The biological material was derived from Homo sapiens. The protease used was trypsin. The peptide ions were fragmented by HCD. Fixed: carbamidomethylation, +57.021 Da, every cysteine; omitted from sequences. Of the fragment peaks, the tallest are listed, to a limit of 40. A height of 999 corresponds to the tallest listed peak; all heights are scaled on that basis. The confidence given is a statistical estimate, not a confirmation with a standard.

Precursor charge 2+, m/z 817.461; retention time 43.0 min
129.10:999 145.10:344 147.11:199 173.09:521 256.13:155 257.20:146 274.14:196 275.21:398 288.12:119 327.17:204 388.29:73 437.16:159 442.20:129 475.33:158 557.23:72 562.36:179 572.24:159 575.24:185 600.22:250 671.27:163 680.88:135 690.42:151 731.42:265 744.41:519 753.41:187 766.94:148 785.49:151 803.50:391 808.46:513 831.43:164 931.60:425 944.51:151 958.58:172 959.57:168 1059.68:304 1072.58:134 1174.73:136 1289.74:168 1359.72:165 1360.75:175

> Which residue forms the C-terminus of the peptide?
Lysine, K.

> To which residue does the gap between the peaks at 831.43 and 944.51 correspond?
The gap equals 113.08 and corresponds to leucine or isoleucine (L/I), which has a residue mass of 113.08.

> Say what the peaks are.
- 147.11: y1
- 275.21: y2
- 388.29: y3
- 475.33: y4
- 562.36: y5
- 690.42: y6
- 803.50: y7
- 931.60: y8
- 1059.68: y9
- 1174.73: y10
- 1289.74: y11
- 680.88: y12 2+
- 731.42: y13 2+
- 766.94: y14 2+
- 173.09: b2
- 274.14: b3
- 575.24: b6
- 831.43: b8
- 944.51: b9
- 1072.58: b10
- 1359.72: b13
- 744.41: b14 2+
- 129.10: y1-H2O
- 257.20: y2-H2O
- 785.49: y7-H2O
- 256.13: b3-H2O
- 327.17: b4-H2O
- 442.20: b5-H2O
- 557.23: b6-H2O
- 145.10: a2
- 808.46: precursor-H2O 2+
- 288.12: internal TAD

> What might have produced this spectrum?
TATADDKKLQSSLKK (almost certain)

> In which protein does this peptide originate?
Transcription factor BTF3 homolog 4 (BTF3L4, Q96K17), residues 31 to 45.

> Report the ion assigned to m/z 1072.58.
Identity of m/z 1072.58: b10 - the first 10 residues (TATADDKKLQ), charge 1+.

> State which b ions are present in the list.
b2, b3, b6, b8, b9, b10, b13 and b14.

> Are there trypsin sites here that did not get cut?
The missed-cleavage count is 3, with no cut after K7, K8 and K14.